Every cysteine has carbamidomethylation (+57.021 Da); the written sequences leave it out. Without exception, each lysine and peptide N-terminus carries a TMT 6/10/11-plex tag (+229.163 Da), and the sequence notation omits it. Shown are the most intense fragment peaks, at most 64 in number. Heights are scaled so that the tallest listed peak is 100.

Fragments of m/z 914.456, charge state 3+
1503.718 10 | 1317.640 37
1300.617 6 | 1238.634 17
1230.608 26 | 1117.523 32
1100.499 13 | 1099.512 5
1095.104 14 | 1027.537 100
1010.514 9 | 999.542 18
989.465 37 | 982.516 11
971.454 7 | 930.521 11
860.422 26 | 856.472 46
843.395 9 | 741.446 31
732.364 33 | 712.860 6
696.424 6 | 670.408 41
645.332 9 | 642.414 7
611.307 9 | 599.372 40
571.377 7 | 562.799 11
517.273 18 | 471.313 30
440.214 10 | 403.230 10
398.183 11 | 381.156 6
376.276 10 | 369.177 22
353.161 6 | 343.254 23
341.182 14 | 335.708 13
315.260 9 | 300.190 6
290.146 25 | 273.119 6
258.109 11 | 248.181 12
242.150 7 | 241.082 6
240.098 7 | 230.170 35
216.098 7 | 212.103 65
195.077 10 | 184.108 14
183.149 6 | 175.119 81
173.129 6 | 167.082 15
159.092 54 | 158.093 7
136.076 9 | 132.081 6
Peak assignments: y1-NH3 (158.093), imm W (159.092), y1 (175.119), int. NP-CO (184.108), int. NP (212.103), int. QS (216.098), tag ion (230.170), int. QE-H2O (240.098), int. LQ (242.150), int. QE (258.109), y2-NH3 (273.119), y2 (290.146), a1 (315.260), b1 (343.254), int. PNW (398.183), y3 (403.230), b2 (471.313), y4 (517.273), a3 (571.377), b3 (599.372), a4 (642.414), y5 (645.332), b4 (670.408), y6 (732.364), b5 (741.446), y7-NH3 (843.395), b6 (856.472), y7 (860.422), y8-H2O (971.454), y8 (989.465), a8 (999.542), b8-NH3 (1010.514), b8 (1027.537), y9-H2O (1099.512), y9-NH3 (1100.499), y9 (1117.523), y10 (1230.608), b10 (1238.634), y11-NH3 (1300.617), y11 (1317.640), y12 (1503.718)
Candidate: LQQAADGNPNWSLQEQSQNIDR (confident, 99%)
Modifications: only the fixed ones
Molecular formula: C112[13C]4H182N35[15N]O41
Matched intensity: 81%
Cleavages seen: 19 of 21
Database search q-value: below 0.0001
Precursor neutral mass: 2740.346 Da
Residues the ladder does not order: G7-N8, P9-N10

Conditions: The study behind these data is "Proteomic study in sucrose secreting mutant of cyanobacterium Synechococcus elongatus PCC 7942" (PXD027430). Sample source (organism): Synechococcus elongatus PCC 7942 = FACHB-805. Recorded for this sample: strain: PCC 7942. Digestion was done with trypsin. Acquired on Q Exactive HF.